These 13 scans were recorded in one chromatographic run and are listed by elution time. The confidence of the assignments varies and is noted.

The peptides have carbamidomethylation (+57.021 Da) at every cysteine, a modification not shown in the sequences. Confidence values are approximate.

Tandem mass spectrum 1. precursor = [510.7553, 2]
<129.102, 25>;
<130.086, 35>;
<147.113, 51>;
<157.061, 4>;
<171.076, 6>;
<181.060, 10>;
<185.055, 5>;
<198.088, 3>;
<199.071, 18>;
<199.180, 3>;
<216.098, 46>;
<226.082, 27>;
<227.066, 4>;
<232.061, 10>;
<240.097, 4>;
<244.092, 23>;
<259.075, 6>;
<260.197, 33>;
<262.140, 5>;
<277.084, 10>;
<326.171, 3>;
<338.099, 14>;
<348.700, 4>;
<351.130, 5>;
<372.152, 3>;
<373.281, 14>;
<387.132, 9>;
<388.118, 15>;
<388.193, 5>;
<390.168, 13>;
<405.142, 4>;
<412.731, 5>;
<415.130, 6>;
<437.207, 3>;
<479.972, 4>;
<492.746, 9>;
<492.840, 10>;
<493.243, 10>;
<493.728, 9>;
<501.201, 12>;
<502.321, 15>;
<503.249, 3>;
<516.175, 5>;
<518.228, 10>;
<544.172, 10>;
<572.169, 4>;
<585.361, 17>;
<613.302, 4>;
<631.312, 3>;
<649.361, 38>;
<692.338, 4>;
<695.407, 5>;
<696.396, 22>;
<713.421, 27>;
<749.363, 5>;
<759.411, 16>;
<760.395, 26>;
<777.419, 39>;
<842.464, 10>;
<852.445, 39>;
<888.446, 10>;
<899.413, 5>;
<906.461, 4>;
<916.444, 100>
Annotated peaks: 147.113 -> y1 | 260.197 -> y2 | 373.281 -> y3 | 502.321 -> y4 | 649.361 -> y5 | 777.419 -> y6 | 906.461 -> y7 | 244.092 -> b2 | 372.152 -> b3 | 129.102 -> y1-H2O | 130.086 -> y1-NH3 | 585.361 -> y5-CH4SO | 713.421 -> y6-CH4SO | 759.411 -> y6-H2O | 760.395 -> y6-NH3 | 842.464 -> y7-CH4SO | 888.446 -> y7-H2O | 226.082 -> b2-H2O | 227.066 -> b2-NH3 | 216.098 -> a2 | 259.075 -> internal-M[Oxidation]E-H2O | 277.084 -> internal-M[Oxidation]E | 387.132 -> internal-EQM[Oxidation]-H2O | 390.168 -> internal-M[Oxidation]EL | 405.142 -> internal-EQM[Oxidation] | 518.228 -> internal-QM[Oxidation]EL
Peptide call: NEQM[Oxidation]ELIK - 0.99

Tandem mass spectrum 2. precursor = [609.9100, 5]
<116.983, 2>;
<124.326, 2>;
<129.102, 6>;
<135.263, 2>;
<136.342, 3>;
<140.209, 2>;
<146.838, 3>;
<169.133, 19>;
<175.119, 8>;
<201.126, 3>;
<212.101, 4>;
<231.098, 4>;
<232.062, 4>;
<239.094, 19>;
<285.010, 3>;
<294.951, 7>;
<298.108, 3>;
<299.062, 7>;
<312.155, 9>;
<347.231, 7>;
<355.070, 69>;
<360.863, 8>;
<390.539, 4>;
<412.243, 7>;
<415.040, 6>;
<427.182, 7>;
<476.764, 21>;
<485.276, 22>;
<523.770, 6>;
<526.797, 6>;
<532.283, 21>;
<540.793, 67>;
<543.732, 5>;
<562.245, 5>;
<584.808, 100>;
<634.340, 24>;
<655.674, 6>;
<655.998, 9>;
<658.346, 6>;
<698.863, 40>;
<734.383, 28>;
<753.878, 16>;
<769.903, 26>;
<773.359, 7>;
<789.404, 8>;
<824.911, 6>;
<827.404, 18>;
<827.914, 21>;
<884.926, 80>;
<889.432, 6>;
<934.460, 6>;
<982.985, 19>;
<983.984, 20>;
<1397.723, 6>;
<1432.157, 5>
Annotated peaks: 175.119 -> y1 | 658.346 -> y5 | 584.808 -> y9²⁺ | 634.340 -> y10²⁺ | 698.863 -> y11²⁺ | 734.383 -> y12²⁺ | 769.903 -> y13²⁺ | 827.404 -> y14²⁺ | 884.926 -> y15²⁺ | 934.460 -> y16²⁺ | 982.985 -> y17²⁺ | 412.243 -> b8²⁺ | 476.764 -> b9²⁺ | 540.793 -> b10²⁺ | 360.863 -> b10³⁺ | 753.878 -> b14²⁺ | 789.404 -> b15²⁺ | 824.911 -> b16²⁺ | 889.432 -> b17²⁺ | 532.283 -> b10-NH3²⁺ | 212.101 -> internal-PN | 312.155 -> internal-PVD | 427.182 -> internal-PVDD
Peptide call: KGKPNIGQEQPVDDAAEVPQREPEKER as its M+1 isotope - 0.90

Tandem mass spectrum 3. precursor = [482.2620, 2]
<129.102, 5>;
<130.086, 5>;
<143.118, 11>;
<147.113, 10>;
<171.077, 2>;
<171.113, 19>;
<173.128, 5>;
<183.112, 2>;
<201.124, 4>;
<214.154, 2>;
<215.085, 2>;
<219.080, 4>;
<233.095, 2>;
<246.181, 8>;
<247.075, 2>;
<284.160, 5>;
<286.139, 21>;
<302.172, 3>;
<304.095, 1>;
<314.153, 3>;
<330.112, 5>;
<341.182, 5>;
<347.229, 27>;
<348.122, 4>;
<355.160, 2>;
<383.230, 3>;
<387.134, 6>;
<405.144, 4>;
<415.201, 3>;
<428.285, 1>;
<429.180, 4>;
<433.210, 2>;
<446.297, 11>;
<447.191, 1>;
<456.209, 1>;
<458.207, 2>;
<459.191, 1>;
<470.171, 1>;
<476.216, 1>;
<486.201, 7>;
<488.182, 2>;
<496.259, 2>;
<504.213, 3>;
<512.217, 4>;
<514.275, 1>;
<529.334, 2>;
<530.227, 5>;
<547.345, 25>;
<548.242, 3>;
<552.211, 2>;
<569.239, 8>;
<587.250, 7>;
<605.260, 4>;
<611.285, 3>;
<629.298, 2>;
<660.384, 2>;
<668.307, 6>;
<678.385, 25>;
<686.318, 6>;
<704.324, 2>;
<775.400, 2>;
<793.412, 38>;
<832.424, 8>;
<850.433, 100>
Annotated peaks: 147.113 -> y1 | 246.181 -> y2 | 347.229 -> y3 | 446.297 -> y4 | 547.345 -> y5 | 678.385 -> y6 | 793.412 -> y7 | 850.433 -> y8 | 171.113 -> b2 | 286.139 -> b3 | 129.102 -> y1-H2O | 130.086 -> y1-NH3 | 428.285 -> y4-H2O | 529.334 -> y5-H2O | 775.400 -> y7-H2O | 832.424 -> y8-H2O | 143.118 -> a2 | 173.128 -> internal-TV-CO | 183.112 -> internal-TV-H2O | 201.124 -> internal-TV | 215.085 -> internal-MT-H2O | 219.080 -> internal-N[Deamidated]M-CO | 233.095 -> internal-MT | 247.075 -> internal-N[Deamidated]M | 284.160 -> internal-TVT-H2O | 302.172 -> internal-TVT | 304.095 -> internal-GN[Deamidated]M | 330.112 -> internal-N[Deamidated]MT-H2O | 348.122 -> internal-N[Deamidated]MT | 405.144 -> internal-GN[Deamidated]MT | 433.210 -> internal-MTVT | 447.191 -> internal-N[Deamidated]MTV
Peptide call: LGN[Deamidated]MTVTVK - 0.99

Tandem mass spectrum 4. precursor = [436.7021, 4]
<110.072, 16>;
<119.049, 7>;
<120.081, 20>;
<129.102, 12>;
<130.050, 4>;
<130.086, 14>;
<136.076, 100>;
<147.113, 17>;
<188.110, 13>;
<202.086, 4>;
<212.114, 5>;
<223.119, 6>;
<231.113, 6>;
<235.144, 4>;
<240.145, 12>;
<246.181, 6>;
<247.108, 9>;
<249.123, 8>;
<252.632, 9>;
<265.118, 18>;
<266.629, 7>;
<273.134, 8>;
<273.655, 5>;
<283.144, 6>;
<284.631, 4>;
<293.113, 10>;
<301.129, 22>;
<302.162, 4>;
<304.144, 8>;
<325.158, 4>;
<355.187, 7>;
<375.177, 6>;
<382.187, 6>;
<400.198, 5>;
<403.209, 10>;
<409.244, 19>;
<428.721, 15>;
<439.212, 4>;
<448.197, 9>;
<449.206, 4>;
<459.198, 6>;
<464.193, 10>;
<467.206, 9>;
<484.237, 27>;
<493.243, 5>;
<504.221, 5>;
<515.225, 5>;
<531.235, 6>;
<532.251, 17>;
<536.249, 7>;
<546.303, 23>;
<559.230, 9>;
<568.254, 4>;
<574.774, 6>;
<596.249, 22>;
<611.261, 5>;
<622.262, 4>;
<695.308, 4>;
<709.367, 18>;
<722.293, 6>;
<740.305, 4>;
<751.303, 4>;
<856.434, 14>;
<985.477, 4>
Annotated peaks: 147.113 -> y1 | 246.181 -> y2 | 409.244 -> y3 | 546.303 -> y4 | 273.655 -> y4²⁺ | 709.367 -> y5 | 355.187 -> y5²⁺ | 856.434 -> y6 | 428.721 -> y6²⁺ | 985.477 -> y7 | 493.243 -> y7²⁺ | 574.774 -> y8²⁺ | 304.144 -> b2 | 467.206 -> b3 | 596.249 -> b4 | 129.102 -> y1-H2O | 130.086 -> y1-NH3 | 484.237 -> y7-H2O²⁺ | 240.145 -> b2-CH4SO | 403.209 -> b3-CH4SO | 532.251 -> b4-CH4SO | 439.212 -> a3 | 568.254 -> a4 | 265.118 -> internal-YE-CO | 273.134 -> internal-YH-CO | 293.113 -> internal-YE | 301.129 -> internal-YH | 400.198 -> internal-HYV | 448.197 -> internal-FYH | 464.193 -> internal-YHY | 611.261 -> internal-FYHY | 110.072 -> Imm-H | 120.081 -> Imm-F | 136.076 -> Imm-Y
Peptide call: M[Oxidation]RYEYEFYHYVK - 0.99

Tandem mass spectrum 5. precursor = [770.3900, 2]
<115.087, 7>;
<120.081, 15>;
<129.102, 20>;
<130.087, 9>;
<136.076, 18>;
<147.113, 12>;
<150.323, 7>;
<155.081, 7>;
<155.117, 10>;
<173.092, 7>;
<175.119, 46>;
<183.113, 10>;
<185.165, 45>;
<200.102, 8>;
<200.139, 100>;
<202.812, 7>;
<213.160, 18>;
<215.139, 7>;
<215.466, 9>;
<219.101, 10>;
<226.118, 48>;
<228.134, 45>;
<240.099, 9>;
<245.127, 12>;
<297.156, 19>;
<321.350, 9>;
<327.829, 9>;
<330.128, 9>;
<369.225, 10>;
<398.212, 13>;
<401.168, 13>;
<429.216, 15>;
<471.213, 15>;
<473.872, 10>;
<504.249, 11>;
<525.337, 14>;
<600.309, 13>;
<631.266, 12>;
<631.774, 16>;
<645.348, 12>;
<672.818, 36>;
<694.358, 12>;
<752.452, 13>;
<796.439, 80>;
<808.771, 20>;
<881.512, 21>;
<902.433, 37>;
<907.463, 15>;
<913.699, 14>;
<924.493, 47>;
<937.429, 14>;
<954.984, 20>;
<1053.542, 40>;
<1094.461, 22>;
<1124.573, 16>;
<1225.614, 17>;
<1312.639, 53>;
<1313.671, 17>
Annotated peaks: 175.119 -> y1 | 796.439 -> y6 | 924.493 -> y7 | 1053.542 -> y8 | 1124.573 -> y9 | 1225.614 -> y10 | 1312.639 -> y11 | 228.134 -> b2 | 907.463 -> y7-NH3 | 297.156 -> b3-H2O | 200.139 -> a2 | 155.081 -> internal-TA-H2O | 173.092 -> internal-TA | 226.118 -> internal-QP | 120.081 -> Imm-F | 136.076 -> Imm-Y
Peptide call: NISTAEQPYLFTR - 0.90

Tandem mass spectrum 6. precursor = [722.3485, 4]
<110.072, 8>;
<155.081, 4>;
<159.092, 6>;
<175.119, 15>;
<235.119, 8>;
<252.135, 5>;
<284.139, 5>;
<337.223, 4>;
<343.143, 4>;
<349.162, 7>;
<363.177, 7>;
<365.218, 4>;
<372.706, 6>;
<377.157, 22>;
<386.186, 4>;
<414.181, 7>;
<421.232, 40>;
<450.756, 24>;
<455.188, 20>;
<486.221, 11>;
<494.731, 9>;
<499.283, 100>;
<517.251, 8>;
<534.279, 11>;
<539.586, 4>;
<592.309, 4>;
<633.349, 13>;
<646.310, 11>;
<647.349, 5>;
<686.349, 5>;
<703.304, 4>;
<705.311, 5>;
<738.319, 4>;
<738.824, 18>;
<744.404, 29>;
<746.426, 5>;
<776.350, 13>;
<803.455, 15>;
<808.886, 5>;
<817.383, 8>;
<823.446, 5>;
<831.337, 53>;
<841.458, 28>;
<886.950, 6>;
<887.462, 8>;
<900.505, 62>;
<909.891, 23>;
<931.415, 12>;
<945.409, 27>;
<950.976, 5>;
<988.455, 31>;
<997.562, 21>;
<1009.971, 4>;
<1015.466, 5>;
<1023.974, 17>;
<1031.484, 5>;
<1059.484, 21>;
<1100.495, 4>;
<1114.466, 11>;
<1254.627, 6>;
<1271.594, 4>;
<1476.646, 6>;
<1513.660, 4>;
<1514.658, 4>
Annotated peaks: 175.119 -> y1 | 633.349 -> y5 | 746.426 -> y6 | 803.455 -> y7 | 900.505 -> y8 | 450.756 -> y8²⁺ | 997.562 -> y9 | 499.283 -> y9²⁺ | 886.950 -> y18²⁺ | 377.157 -> b3 | 831.337 -> b9 | 1114.466 -> b11 | 703.304 -> b14²⁺ | 1476.646 -> b15 | 738.824 -> b15²⁺ | 909.891 -> b19²⁺ | 945.409 -> b20²⁺ | 349.162 -> a3 | 155.081 -> internal-PG | 235.119 -> internal-HP | 252.135 -> internal-PPG | 284.139 -> internal-PW | 343.143 -> internal-PMGG | 363.177 -> internal-QHP | 365.218 -> internal-PPGL | 414.181 -> internal-PMGGA | 455.188 -> internal-PGGGAD | 646.310 -> internal-PWPHGA | 110.072 -> Imm-H | 159.092 -> Imm-W
Peptide call: [Gln->pyro-Glu]-QQHPGGGADPWPHGAPMGGAPPGLGSWKR - 0.90

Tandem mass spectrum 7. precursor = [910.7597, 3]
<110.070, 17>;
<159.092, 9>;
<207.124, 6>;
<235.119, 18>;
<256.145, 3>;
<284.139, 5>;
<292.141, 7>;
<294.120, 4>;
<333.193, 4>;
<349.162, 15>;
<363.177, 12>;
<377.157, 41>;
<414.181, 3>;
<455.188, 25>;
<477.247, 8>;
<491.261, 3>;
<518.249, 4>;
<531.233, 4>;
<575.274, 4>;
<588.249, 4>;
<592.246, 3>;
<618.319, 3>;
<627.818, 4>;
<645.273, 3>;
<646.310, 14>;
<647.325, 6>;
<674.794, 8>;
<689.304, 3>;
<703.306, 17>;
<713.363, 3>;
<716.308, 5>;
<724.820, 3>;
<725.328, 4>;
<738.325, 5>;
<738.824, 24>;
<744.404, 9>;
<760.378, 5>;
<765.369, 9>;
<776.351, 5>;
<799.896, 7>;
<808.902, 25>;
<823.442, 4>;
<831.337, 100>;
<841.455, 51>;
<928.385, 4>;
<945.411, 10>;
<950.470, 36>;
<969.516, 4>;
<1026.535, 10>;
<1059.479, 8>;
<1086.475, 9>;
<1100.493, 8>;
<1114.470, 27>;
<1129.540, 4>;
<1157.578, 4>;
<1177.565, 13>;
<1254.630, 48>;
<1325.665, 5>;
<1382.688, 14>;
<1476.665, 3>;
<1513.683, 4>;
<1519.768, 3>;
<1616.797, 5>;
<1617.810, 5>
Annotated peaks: 333.193 -> y2 | 477.247 -> y4 | 744.404 -> y7 | 841.455 -> y8 | 969.516 -> y10 | 1026.535 -> y11 | 1157.578 -> y12 | 1254.630 -> y13 | 627.818 -> y13²⁺ | 1325.665 -> y14 | 1382.688 -> y15 | 760.378 -> y16²⁺ | 1616.797 -> y17 | 808.902 -> y17²⁺ | 950.470 -> y19²⁺ | 1177.565 -> y25²⁺ | 377.157 -> b3 | 531.233 -> b5 | 588.249 -> b6 | 645.273 -> b7 | 716.308 -> b8 | 831.337 -> b9 | 928.385 -> b10 | 1114.470 -> b11 | 674.794 -> b13²⁺ | 703.306 -> b14²⁺ | 738.824 -> b15²⁺ | 945.411 -> b20²⁺ | 823.442 -> y8-H2O | 799.896 -> y17-H2O²⁺ | 349.162 -> a3 | 1086.475 -> a11 | 207.124 -> internal-HP-CO | 235.119 -> internal-HP | 256.145 -> internal-PW-CO | 284.139 -> internal-PW | 292.141 -> internal-HPG | 363.177 -> internal-QHP | 414.181 -> internal-PMGGA | 455.188 -> internal-PGGGAD | 518.249 -> internal-PWPH | 575.274 -> internal-PWPHG | 646.310 -> internal-PWPHGA | 110.070 -> Imm-H | 159.092 -> Imm-W | 1617.810 -> y17 M+1
Peptide call: [Gln->pyro-Glu]-QQHPGGGADPWPHGAPMGGAPPGLGSWK - 0.99

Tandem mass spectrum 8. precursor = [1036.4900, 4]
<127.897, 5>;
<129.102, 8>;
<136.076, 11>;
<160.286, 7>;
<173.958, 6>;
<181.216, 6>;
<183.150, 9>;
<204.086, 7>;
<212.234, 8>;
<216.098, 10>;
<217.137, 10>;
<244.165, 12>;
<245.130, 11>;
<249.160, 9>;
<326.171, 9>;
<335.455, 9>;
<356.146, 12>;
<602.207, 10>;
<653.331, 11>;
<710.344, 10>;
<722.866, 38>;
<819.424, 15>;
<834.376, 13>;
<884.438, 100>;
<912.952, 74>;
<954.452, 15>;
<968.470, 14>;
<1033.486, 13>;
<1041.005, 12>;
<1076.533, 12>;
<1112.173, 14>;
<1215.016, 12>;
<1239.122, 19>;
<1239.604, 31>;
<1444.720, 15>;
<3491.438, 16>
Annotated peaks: 244.165 -> y2 | 819.424 -> y8 | 1444.720 -> y14 | 722.866 -> y14²⁺ | 884.438 -> y17²⁺ | 912.952 -> y18²⁺ | 1041.005 -> y20²⁺ | 1076.533 -> y21²⁺ | 1239.122 -> y24²⁺ | 245.130 -> b2 | 834.376 -> b7 | 129.102 -> y1-H2O | 968.470 -> y19-NH3²⁺ | 217.137 -> a2 | 216.098 -> internal-SQ | 326.171 -> internal-PLD | 356.146 -> internal-PEE | 602.207 -> internal-PEEMD
Peptide call: MLFSPEEMDLSQEQPLDAQQGPPEPAQESLSGSESKPK as its M+1 isotope - 0.90

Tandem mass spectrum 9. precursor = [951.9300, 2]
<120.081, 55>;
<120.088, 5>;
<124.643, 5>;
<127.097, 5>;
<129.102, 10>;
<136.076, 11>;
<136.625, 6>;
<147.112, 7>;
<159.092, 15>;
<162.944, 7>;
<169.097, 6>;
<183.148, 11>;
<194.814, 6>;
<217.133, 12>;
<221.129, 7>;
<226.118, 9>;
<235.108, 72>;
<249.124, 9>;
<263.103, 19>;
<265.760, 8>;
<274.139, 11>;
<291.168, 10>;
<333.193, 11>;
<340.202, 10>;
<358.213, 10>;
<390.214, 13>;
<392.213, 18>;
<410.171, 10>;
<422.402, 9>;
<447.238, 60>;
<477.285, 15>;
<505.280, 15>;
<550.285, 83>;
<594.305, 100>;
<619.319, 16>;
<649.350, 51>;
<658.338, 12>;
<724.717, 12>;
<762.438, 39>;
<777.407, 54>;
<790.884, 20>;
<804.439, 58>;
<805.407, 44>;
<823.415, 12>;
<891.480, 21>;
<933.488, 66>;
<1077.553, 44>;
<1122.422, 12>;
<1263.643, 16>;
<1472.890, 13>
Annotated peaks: 147.112 -> y1 | 291.168 -> y3 | 392.213 -> y4 | 550.285 -> y6 | 649.350 -> y7 | 762.438 -> y8 | 891.480 -> y9 | 1077.553 -> y10 | 1263.643 -> y12 | 263.103 -> b2 | 410.171 -> b3 | 129.102 -> y1-H2O | 274.139 -> y3-NH3 | 1122.422 -> b9-H2O | 235.108 -> a2 | 120.081 -> Imm-F | 159.092 -> Imm-W
Peptide call: DFFDNGEWEIVSATGSK as its M+1 isotope - 0.65; DFFDN[Deamidated]GEWEIVSATGSK - 0.20

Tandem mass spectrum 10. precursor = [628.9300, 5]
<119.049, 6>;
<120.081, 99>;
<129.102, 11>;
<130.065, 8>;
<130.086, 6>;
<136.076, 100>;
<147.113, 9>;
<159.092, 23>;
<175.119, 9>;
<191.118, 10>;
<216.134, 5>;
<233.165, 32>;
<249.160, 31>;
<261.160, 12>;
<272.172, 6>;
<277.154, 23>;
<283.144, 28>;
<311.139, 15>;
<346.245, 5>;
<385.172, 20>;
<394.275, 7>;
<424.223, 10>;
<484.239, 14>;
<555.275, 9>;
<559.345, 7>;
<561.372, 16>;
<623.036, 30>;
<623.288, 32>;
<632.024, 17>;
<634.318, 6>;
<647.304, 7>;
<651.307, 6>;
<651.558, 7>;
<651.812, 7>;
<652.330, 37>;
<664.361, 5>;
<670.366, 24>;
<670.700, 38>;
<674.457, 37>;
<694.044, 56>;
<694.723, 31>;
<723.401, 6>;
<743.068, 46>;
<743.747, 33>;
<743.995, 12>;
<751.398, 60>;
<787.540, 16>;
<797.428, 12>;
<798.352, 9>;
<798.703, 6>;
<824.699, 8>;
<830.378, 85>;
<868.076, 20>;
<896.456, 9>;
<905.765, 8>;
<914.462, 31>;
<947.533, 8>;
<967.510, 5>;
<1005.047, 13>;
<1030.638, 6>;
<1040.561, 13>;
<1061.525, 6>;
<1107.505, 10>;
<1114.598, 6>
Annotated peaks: 147.113 -> y1 | 346.245 -> y3 | 561.372 -> y5 | 674.457 -> y6 | 787.540 -> y7 | 394.275 -> y7²⁺ | 1030.638 -> y9 | 559.345 -> y10²⁺ | 947.533 -> y17²⁺ | 632.024 -> y17³⁺ | 1005.047 -> y18²⁺ | 670.366 -> y18³⁺ | 1040.561 -> y19²⁺ | 694.044 -> y19³⁺ | 743.068 -> y20³⁺ | 797.428 -> y21³⁺ | 652.330 -> b7 | 751.398 -> b8 | 914.462 -> b9 | 1061.525 -> b10 | 129.102 -> y1-H2O | 130.086 -> y1-NH3 | 634.318 -> b7-H2O | 896.456 -> b9-H2O | 723.401 -> a8 | 216.134 -> internal-SK | 283.144 -> internal-YF-CO | 311.139 -> internal-YF | 385.172 -> internal-PTGE | 484.239 -> internal-PTGEV | 647.304 -> internal-PTGEVY | 120.081 -> Imm-F | 136.076 -> Imm-Y | 159.092 -> Imm-W | 670.700 -> y18³⁺ M+1
Peptide call: APVPTGEVYFADSFDRGTLSGWILSKAKK - 0.90

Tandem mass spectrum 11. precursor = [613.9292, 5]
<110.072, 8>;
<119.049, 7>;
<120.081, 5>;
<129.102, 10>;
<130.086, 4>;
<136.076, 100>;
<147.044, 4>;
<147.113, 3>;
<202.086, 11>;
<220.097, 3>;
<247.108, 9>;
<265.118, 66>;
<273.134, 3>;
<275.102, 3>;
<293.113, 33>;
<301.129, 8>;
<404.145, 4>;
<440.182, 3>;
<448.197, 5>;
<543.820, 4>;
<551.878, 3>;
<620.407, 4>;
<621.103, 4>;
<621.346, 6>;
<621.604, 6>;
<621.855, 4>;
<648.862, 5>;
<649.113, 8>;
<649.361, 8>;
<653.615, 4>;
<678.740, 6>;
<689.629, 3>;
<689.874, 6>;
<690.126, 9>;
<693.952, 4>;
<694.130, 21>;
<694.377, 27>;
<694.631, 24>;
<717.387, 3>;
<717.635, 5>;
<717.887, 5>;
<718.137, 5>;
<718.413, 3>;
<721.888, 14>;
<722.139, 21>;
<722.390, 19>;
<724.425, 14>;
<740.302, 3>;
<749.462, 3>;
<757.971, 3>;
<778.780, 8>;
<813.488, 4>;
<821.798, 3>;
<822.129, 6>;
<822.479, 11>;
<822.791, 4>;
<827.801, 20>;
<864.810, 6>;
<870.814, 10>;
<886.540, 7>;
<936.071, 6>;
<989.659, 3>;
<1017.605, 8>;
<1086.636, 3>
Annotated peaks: 147.113 -> y1 | 989.659 -> y8 | 551.878 -> y9²⁺ | 620.407 -> y10²⁺ | 757.971 -> y12²⁺ | 886.540 -> y14²⁺ | 936.071 -> y15²⁺ | 1017.605 -> y16²⁺ | 678.740 -> y16³⁺ | 724.425 -> y17³⁺ | 778.780 -> y18³⁺ | 827.801 -> y19³⁺ | 870.814 -> y20³⁺ | 293.113 -> b2 | 129.102 -> y1-H2O | 130.086 -> y1-NH3 | 749.462 -> y12-NH3²⁺ | 813.488 -> y13-H2O²⁺ | 275.102 -> b2-H2O | 265.118 -> a2 | 273.134 -> internal-YH-CO | 301.129 -> internal-YH | 440.182 -> internal-YEF | 448.197 -> internal-FYH | 110.072 -> Imm-H | 120.081 -> Imm-F | 136.076 -> Imm-Y
Peptide call: YEYEFYHYVKEQFHLLKRKFGLK - 0.99

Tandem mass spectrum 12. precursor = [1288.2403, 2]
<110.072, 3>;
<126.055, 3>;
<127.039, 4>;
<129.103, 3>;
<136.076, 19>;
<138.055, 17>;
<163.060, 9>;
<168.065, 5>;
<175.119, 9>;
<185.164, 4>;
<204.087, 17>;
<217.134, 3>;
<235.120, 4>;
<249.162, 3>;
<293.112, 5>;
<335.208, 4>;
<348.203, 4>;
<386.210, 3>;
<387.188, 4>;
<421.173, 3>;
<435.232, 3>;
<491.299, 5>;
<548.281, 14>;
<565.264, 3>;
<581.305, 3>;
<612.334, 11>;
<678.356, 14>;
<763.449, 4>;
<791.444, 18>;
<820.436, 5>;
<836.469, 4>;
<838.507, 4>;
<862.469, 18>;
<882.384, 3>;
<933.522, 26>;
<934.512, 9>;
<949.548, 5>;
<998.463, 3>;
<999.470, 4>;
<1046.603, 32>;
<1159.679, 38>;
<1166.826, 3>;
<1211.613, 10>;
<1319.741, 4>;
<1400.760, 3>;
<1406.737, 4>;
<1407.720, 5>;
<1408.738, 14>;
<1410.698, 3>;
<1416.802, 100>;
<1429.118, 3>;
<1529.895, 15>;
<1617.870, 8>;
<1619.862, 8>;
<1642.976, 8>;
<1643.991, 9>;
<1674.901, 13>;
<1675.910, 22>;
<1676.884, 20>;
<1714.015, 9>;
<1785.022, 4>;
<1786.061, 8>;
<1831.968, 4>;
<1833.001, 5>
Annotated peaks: 175.119 -> y1 | 838.507 -> y7 | 1319.741 -> y12 | 1416.802 -> y13 | 1529.895 -> y14 | 1642.976 -> y15 | 1714.015 -> y16 | 1785.022 -> y17 | 949.548 -> y18²⁺ | 348.203 -> b3 | 435.232 -> b4 | 678.356 -> b7 | 791.444 -> b8 | 862.469 -> b9 | 933.522 -> b10 | 1046.603 -> b11 | 1159.679 -> b12 | 763.449 -> a8 | 235.120 -> internal-PH | 110.072 -> Imm-H | 1643.991 -> y15 M+1
Peptide call: LPHSTAALAALLPPEVGVPWGLPLR - 0.90

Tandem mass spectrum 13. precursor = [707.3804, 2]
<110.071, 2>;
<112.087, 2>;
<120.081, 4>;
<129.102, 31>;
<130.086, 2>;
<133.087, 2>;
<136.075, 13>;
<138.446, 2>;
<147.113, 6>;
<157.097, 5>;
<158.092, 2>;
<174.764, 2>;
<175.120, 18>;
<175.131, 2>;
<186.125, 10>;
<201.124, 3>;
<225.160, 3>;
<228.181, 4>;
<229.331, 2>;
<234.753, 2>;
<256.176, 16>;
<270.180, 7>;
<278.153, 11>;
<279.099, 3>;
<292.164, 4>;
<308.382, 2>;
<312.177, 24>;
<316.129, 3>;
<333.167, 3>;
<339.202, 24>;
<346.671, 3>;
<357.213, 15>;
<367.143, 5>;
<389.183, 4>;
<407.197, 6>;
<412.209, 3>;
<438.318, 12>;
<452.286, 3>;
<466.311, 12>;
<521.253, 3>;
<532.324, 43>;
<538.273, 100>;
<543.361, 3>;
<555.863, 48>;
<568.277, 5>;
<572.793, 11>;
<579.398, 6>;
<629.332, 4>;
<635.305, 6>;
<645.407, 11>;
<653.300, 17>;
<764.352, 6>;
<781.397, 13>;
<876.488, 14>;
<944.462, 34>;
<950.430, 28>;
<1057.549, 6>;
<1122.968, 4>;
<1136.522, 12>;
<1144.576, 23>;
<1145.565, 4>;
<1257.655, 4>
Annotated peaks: 175.120 -> y1 | 312.177 -> y2 | 538.273 -> y4 | 653.300 -> y5 | 781.397 -> y6 | 944.462 -> y7 | 1057.549 -> y8 | 1144.576 -> y9 | 572.793 -> y9²⁺ | 1257.655 -> y10 | 629.332 -> y10²⁺ | 157.097 -> b2 | 270.180 -> b3 | 357.213 -> b4 | 876.488 -> b8 | 158.092 -> y1-NH3 | 521.253 -> y4-NH3 | 339.202 -> b4-H2O | 452.286 -> b5-H2O | 129.102 -> a2 | 201.124 -> internal-LS | 292.164 -> internal-YK | 110.071 -> Imm-H | 112.087 -> Imm-R-NH3 | 136.075 -> Imm-Y
Peptide call: GVLSIYKDPEHR - 0.99

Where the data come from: Species: Homo sapiens. Peptides were produced with trypsin as the protease. Fragmented by HCD.